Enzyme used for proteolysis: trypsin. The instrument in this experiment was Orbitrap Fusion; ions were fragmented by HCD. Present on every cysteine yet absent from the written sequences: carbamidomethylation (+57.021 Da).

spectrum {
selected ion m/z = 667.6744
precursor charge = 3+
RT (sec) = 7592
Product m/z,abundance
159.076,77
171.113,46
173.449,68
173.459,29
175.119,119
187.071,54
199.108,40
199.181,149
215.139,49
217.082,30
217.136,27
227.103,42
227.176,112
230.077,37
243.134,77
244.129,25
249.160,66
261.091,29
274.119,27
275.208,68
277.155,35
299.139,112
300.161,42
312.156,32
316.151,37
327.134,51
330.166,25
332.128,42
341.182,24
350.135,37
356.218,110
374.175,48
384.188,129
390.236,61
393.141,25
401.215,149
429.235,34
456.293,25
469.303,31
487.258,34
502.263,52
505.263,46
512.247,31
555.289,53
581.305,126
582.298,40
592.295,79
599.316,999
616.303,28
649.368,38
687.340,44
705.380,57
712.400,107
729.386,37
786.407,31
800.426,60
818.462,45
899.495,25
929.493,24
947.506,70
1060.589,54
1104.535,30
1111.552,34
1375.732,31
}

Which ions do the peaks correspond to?
275.208 [y2 +KK], 390.236 [y3 +D], 505.263 [y4 +N[+0.9840]], 592.295 [y5 +S], 705.380 [y6 +L], 818.462 [y7 +I], 947.506 [y8 +E], 1060.589 [y9 +I], 1375.732 [y12 +TDV], 187.071 [b2 +GE], 350.135 [b3 +Y], 244.129 [y4-H2O^2], 929.493 [y8-H2O], 332.128 [b3-H2O], 159.076 [a2], 312.156 [int(ITD-H2O)], 316.151 [int(TDV)], 330.166 [int(ITD)], 356.218 [int(IEI)], 429.235 [int(ITDV)], 469.303 [int(IEIL)]

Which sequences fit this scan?
#1 GEYYITDVIEILSN[+0.9840]DKK: firm

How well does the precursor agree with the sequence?
The calculated m/z equals 667.6736; accordingly, the error equals +1.2 ppm.

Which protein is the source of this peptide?
Bifunctional protein GlmU (glmU, Q8RHM3), residues 191 to 207.

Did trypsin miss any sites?
Uncut after K16; total 1.